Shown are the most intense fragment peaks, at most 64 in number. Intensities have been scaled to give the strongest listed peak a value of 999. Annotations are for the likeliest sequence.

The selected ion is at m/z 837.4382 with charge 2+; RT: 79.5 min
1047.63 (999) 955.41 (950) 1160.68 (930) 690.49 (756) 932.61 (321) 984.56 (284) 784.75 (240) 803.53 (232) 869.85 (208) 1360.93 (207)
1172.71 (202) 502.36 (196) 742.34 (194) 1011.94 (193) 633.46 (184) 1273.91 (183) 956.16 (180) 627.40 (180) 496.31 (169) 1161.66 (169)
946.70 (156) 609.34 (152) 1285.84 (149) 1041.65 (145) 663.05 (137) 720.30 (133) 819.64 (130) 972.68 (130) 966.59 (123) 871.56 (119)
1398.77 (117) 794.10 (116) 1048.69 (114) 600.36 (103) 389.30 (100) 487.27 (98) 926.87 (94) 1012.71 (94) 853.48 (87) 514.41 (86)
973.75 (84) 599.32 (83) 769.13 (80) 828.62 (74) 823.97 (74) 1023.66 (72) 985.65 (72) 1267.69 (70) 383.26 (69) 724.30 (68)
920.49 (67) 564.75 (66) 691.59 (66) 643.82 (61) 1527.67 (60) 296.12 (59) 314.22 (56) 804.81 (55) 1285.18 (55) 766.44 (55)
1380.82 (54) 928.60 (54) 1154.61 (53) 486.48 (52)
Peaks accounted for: 1047.63 = y9; 1160.68 = y10; 690.49 = y6; 932.61 = y8; 984.56 = b9; 803.53 = y7; 1360.93 = y12; 1172.71 = b11; 502.36 = y4; 742.34 = b7; 633.46 = y5; 1273.91 = y11; 627.40 = b6; 496.31 = b5-H2O; 1161.66 = y10 iso1; 609.34 = b6-H2O; 1285.84 = b12; 1041.65 = b10; 966.59 = b9-H2O; 871.56 = b8; 1398.77 = b13; 794.10 = y14^2+; 1048.69 = y9 iso1; 389.30 = y3; 853.48 = b8-H2O; 514.41 = b5; 828.62 = parent-H2O^2+; 1023.66 = b10-H2O; 985.65 = b9 iso1; 1267.69 = b12-H2O; 383.26 = b4-H2O; 724.30 = b7-H2O; 691.59 = y6 iso1; 296.12 = b3-H2O; 314.22 = b3; 1380.82 = b13-H2O; 1154.61 = b11-H2O; 486.48 = a5
Hits:
1) SPESLLDEIGMLIEK 99%
Calculated monoisotopic mass: 1672.8593 Da
Taxon: Butyrivibrio fibrisolvens
Precursor neutral mass: 1672.862 Da
Stretches of unproven order: P2-E3, E14-K15

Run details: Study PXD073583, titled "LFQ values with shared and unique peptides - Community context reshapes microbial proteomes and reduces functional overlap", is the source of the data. Experimental condition: medium: YCFA medium. Protein digestion was performed with trypsin. Dissociation method: CID. Fragment m/z values are accurate only to about 0.5.